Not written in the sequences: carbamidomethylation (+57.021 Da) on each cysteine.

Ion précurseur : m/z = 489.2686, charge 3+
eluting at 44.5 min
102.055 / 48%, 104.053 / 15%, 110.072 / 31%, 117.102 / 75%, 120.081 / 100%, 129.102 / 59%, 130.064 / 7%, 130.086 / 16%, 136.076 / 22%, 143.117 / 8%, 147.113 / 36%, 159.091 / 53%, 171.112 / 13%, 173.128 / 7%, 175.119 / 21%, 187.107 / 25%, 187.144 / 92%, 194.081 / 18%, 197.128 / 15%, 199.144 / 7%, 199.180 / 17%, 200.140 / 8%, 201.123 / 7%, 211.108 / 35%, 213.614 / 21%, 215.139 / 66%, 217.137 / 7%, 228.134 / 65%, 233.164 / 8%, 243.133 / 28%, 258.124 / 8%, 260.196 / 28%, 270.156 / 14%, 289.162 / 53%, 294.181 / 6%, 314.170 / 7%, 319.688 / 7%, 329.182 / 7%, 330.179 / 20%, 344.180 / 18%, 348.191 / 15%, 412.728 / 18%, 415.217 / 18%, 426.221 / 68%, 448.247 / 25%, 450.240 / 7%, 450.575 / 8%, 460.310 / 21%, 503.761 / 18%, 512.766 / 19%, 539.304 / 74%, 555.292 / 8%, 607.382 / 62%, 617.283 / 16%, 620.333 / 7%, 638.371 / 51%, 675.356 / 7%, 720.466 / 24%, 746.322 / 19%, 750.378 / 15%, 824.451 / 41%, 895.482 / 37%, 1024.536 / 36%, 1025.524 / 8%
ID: VQTLEAWVIHGGR (0.99)
Modifications: none
Elemental formula: C66H104N20O18
Precursor error: +0.2 ppm
Matched intensity: 59%
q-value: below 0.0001
From protein: ADP-ribosyl cyclase/cyclic ADP-ribose hydrolase 1 (CD38, P28907)
Protein positions: 235-247
Taxon: Homo sapiens
Peak assignments:
- 102.055: immonium E
- 110.072: immonium H
- 159.091: immonium W
- 175.119: y1
- 187.144: int(TL-CO)
- 197.128: int(TL-H2O)
- 200.140: a2
- 211.108: b2-NH3
- 213.614: y4^2
- 215.139: int(TL)
- 228.134: b2
- 243.133: int(LE)
- 258.124: int(AW)
- 270.156: y5^2
- 289.162: y3
- 314.170: int(LEA)
- 319.688: y6^2
- 329.182: b3
- 344.180: int(TLE)
- 412.728: y7^2
- 415.217: int(TLEA)
- 426.221: y4
- 448.247: y8^2
- 503.761: y9-H2O^2
- 512.766: y9^2
- 539.304: y5
- 638.371: y6
- 675.356: y12-NH3^2
- 824.451: y7
- 895.482: y8
- 1024.536: y9

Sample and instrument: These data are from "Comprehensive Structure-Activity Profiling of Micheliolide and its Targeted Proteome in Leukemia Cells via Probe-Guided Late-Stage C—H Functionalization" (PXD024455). Sample from Homo sapiens. Conditions of this sample: strain: M9-ENL1; material: cell lysate; extract: neutravidin pull-down with biotinylated micheliolide probe. Digestion protease: trypsin. Spectra from Q Exactive Plus, fragmentation method HCD.